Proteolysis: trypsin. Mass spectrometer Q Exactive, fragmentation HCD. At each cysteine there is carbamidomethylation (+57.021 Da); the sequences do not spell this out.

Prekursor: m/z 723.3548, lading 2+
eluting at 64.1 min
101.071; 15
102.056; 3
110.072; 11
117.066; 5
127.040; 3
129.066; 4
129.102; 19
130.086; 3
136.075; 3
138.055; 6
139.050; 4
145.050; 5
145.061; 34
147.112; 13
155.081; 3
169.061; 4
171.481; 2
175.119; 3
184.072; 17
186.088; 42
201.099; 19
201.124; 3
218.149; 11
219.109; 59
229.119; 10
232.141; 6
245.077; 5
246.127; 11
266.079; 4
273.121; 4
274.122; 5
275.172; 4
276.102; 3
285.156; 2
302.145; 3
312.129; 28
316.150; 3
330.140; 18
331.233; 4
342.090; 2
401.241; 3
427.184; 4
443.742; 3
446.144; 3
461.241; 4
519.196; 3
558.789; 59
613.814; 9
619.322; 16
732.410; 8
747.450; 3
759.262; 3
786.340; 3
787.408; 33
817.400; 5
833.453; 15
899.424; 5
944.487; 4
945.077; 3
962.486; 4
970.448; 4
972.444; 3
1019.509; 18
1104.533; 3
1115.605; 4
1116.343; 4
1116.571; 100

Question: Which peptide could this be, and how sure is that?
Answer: GSGQPGETICQLAK, probability 99%

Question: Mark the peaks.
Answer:
immonium Q	101.071
immonium E	102.056
a_2	117.066
y_1-18	129.102
y_1-17	130.086
b_2	145.061
y_1	147.112
PG internal	155.081
b_3-18	184.072
GQ internal	186.088
y_2-17	201.124
y_2	218.149
IC-28 internal	246.127
SGQ internal	273.121
IC internal	274.122
a_4	302.145
b_4-18	312.129
b_4	330.140
y_3	331.233
y_10(2+)	558.789
y_11-18(2+)	613.814
y_5	619.322
y_6	732.410
y_7	833.453
y_8-18	944.487
y_8	962.486
y_9	1019.509
y_10	1116.571

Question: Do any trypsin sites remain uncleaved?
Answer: No.